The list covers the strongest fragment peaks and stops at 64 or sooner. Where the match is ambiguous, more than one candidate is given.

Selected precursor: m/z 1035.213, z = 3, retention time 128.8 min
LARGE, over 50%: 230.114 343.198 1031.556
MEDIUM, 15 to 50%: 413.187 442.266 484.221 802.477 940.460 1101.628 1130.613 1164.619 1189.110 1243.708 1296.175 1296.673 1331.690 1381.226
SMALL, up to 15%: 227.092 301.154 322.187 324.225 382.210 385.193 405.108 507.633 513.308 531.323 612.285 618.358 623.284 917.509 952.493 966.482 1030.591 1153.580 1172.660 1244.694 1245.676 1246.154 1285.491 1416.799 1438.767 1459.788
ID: TQLVATLADEMGSDKKTAAAALDALSAVVSR
ID confidence: secure
Modified residues: none
Bonds covered: 15 of 30
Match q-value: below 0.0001
Source protein: Histone family protein DNA-binding protein (Pden_0405, A1AZ25)
Location: 12-42
Protein's organism: Paracoccus denitrificans
Order taken from the database: T1-Q2, T6-L7, D9-E10, M11-A18, A24-L25, A27-R31
Explained peaks:
| m/z | ion |
|---|---|
| 230.114 | b(2) |
| 343.198 | b(3) |
| 442.266 | b(4) |
| 513.308 | b(5) |
| 531.323 | y(5) |
| 618.358 | y(6) |
| 802.477 | y(8) |
| 917.509 | y(9) |
| 966.482 | b(19) 2+ |
| 1030.591 | y(10) |
| 1031.556 | y(21) 2+ |
| 1101.628 | y(11) |
| 1153.580 | y(23) 2+ |
| 1172.660 | y(12) |
| 1189.110 | y(24) 2+ |
| 1243.708 | y(13) |
| 1296.175 | y(26) 2+ |
| 1296.673 | y(26) 2+ iso1 |
| 1331.690 | y(27) 2+ |
| 1381.226 | y(28) 2+ |

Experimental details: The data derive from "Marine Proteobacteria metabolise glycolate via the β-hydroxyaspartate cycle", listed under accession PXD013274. The sample was taken from Paracoccus denitrificans PD1222. Conditions of this sample: strain: PD1222; material: cells; time: mid-exponential phase; extract: SDS lysate, tryptic peptides (SP3). Cleaved with trypsin. The peptides were measured on Q Exactive.